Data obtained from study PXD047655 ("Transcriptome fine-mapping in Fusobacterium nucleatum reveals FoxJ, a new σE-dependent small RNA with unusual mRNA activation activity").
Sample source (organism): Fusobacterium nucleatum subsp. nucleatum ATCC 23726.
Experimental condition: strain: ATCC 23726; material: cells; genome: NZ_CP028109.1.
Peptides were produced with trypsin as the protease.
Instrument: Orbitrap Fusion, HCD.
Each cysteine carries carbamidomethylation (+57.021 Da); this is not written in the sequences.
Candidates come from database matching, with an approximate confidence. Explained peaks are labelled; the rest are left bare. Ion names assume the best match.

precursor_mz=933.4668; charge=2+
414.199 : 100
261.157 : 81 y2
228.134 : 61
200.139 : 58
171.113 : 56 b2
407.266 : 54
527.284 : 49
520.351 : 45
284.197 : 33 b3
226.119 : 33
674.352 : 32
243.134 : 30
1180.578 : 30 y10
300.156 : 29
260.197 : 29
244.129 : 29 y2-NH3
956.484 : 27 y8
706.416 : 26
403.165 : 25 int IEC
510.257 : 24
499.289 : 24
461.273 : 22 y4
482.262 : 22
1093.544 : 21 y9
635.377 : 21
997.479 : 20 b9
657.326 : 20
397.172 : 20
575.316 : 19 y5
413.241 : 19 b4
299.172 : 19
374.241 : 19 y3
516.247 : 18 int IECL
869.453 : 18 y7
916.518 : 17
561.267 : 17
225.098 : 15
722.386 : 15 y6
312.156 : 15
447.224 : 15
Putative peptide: AVIECLSHSFFNSLNK (very strong, 99%)
Modifications: only the fixed ones
Elemental formula: C83H128N22O25S
Precursor error: +2.6 ppm
Explained intensity: 37%
Bonds covered: 12 of 15
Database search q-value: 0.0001
Source protein: Glucose-6-phosphate isomerase (pgi, Q8RHH5)
Protein positions: 90-105
Organism: Fusobacterium nucleatum
Residues whose order the peaks leave open: A1-V2, C5-L6, N15-K16